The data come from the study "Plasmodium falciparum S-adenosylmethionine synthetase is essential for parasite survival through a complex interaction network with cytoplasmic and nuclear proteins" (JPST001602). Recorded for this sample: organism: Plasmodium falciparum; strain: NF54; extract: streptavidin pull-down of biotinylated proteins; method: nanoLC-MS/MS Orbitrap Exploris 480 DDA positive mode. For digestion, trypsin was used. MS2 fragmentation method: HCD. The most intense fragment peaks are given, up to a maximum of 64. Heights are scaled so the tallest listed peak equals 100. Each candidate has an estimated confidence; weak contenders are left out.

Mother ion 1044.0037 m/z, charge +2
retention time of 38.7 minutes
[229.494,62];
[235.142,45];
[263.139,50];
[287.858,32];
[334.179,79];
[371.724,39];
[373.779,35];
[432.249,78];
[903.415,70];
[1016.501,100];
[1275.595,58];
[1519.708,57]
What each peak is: a2 = 235.142, b2 = 263.139, b3 = 334.179, y4 = 432.249, y9 = 903.415, y10 = 1016.501, y12 = 1275.595, y14 = 1519.708
Interpretation: YVAAYLMC[+57.0215]VLGGNENPSTK
Match probability: 90%
Other possibilities: nothing close
Modifications: carbamidomethylation on C8; Elemental formula: C91H143N23O29S2; Explained intensity: 76%; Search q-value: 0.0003; Observed mass: 2085.993 Da